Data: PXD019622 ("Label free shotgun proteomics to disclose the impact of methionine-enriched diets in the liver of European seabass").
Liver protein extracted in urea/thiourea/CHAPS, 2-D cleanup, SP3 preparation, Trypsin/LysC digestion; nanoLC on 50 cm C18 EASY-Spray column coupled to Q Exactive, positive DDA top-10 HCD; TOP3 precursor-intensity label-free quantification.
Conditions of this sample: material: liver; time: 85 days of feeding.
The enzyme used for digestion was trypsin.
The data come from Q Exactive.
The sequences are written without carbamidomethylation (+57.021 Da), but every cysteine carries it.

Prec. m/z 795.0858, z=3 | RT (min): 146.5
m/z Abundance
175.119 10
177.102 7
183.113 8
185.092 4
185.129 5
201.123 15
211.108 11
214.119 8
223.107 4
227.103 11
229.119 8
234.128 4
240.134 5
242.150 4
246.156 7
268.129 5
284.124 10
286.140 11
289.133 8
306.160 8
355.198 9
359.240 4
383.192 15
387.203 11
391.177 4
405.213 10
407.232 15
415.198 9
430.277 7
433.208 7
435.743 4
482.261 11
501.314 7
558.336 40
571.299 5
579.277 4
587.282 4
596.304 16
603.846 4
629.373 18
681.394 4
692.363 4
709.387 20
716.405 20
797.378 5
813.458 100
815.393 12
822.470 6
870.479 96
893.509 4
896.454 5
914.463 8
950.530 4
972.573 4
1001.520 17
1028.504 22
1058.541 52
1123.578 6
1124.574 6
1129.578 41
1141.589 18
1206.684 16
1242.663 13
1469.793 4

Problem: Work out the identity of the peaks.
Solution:
175.119 → y1
246.156 → y2
359.240 → y3
430.277 → y4
501.314 → y5
558.336 → y6
629.373 → y7
716.405 → y8
813.458 → y9
407.232 → y9^2
870.479 → y10
435.743 → y10^2
1001.520 → y11
1058.541 → y12
1129.578 → y13
1242.663 → y14
1469.793 → y16
229.119 → b2
286.140 → b3
433.208 → b4
815.393 → b8
914.463 → b9
1028.504 → b10
1141.589 → b11
211.108 → b2-18
268.129 → b3-18
415.198 → b4-18
797.378 → b8-18
896.454 → b9-18
1123.578 → b11-18
201.123 → a2
405.213 → a4
185.092 → int. PS
185.129 → int. LA
214.119 → int. VN
227.103 → int. PE
242.150 → int. LAG
284.124 → int. PEG
383.192 → int. PEGV
482.261 → int. PEGVV
596.304 → int. PEGVVN
1124.574 → b11-18 13C

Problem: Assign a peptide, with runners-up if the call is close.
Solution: {"EVGFPEGVVNILAGMGPSAGAAIAR": 0.99}

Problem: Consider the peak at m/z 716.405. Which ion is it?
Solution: m/z 716.405, ion y8, the last 8 residues (SAGAAIAR), charge 1+.

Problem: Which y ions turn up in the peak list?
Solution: y1, y2, y3, y4, y5, y6, y7, y8, y9, y10, y11, y12, y13, y14 and y16.

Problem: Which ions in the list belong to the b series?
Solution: b2, b3, b4, b8, b9, b10 and b11.